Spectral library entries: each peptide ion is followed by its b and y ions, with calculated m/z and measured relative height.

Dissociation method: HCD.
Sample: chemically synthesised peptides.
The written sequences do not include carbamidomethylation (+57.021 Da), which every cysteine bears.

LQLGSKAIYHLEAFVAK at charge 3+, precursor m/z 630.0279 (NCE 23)
* 147.113 -> 8 "y1",
* 218.150 -> 7 "y2",
* 242.150 -> 56 "b2",
* 355.234 -> 7 "b3",
* 457.758 -> 6 "y8++",
* 539.290 -> 3 "y9++",
* 556.317 -> 13 "b10++",
* 612.859 -> 9 "b11++",
* 631.351 -> 6 "y11++",
* 664.366 -> 12 "y6",
* 677.380 -> 5 "b12++",
* 712.898 -> 7 "b13++",
* 738.914 -> 9 "y13++",
* 767.425 -> 44 "y14++",
* 777.451 -> 13 "y7",
* 786.433 -> 7 "b14++",
* 823.967 -> 100 "y15++",
* 835.967 -> 12 "b15++",
* 871.485 -> 9 "b16++",
* 887.996 -> 3 "y16++",
* 914.509 -> 6 "y8",
* 974.567 -> 2 "b9"

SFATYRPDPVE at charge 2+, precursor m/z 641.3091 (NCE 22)
* 148.060 -> 49 "y1",
* 235.108 -> 100 "b2",
* 247.129 -> 7 "y2",
* 306.145 -> 47 "b3",
* 344.182 -> 37 "y3",
* 407.193 -> 21 "b4",
* 459.209 -> 2 "y4",
* 469.722 -> 4 "b8++",
* 488.740 -> 2 "y8++",
* 518.248 -> 53 "b9++",
* 524.259 -> 20 "y9++",
* 556.261 -> 31 "y5",
* 567.783 -> 53 "b10++",
* 570.256 -> 3 "b5",
* 597.793 -> 6 "y10++",
* 712.362 -> 18 "y6",
* 726.357 -> 28 "b6",
* 875.426 -> 36 "y7",
* 938.437 -> 30 "b8",
* 976.473 -> 49 "y8",
* 1035.489 -> 12 "b9",
* 1047.510 -> 85 "y9",
* 1134.558 -> 27 "b10"

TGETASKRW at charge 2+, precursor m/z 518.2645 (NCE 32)
* 159.076 -> 48 "b2",
* 288.119 -> 40 "b3",
* 324.185 -> 7 "y5++",
* 361.198 -> 15 "y2",
* 374.709 -> 39 "y6++",
* 389.167 -> 9 "b4",
* 416.220 -> 10 "b8++",
* 439.230 -> 19 "y7++",
* 467.741 -> 57 "y8++",
* 489.293 -> 13 "y3",
* 576.325 -> 64 "y4",
* 647.362 -> 78 "y5",
* 748.410 -> 100 "y6",
* 877.453 -> 38 "y7",
* 934.474 -> 15 "y8"

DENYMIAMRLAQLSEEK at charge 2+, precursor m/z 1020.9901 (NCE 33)
* 147.113 -> 100 "y1",
* 245.077 -> 24 "b2",
* 276.155 -> 56 "y2",
* 359.120 -> 85 "b3",
* 492.230 -> 64 "y4",
* 522.183 -> 73 "b4",
* 605.314 -> 29 "y5",
* 653.224 -> 22 "b5",
* 841.934 -> 24 "y14++",
* 963.477 -> 27 "y16++",
* 1204.635 -> 23 "y10",
* 1275.673 -> 72 "y11",
* 1308.608 -> 32 "b11",
* 1388.757 -> 34 "y12",
* 1436.666 -> 33 "b12"

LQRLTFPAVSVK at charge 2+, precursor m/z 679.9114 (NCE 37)
* 147.113 -> 91 "y1",
* 242.150 -> 5 "b2",
* 246.181 -> 33 "y2",
* 333.213 -> 45 "y3",
* 380.229 -> 5 "b6++",
* 398.251 -> 10 "b3",
* 428.756 -> 20 "b7++",
* 432.282 -> 11 "y4",
* 464.274 -> 21 "b8++",
* 511.335 -> 2 "b4",
* 513.808 -> 6 "b9++",
* 557.324 -> 3 "b10++",
* 600.372 -> 15 "y6",
* 612.383 -> 12 "b5",
* 759.451 -> 78 "b6",
* 848.488 -> 2 "y8",
* 856.504 -> 2 "b7",
* 927.541 -> 100 "b8",
* 961.572 -> 2 "y9",
* 1026.609 -> 33 "b9",
* 1113.641 -> 39 "b10",
* 1212.710 -> 10 "b11"

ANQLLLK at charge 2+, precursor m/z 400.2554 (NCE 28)
* 147.113 -> 100 "y1",
* 186.087 -> 26 "b2",
* 260.197 -> 52 "y2",
* 314.146 -> 14 "b3",
* 364.737 -> 5 "y6++",
* 373.281 -> 41 "y3",
* 427.230 -> 7 "b4",
* 486.365 -> 36 "y4",
* 540.314 -> 3 "b5",
* 614.424 -> 48 "y5",
* 728.466 -> 30 "y6"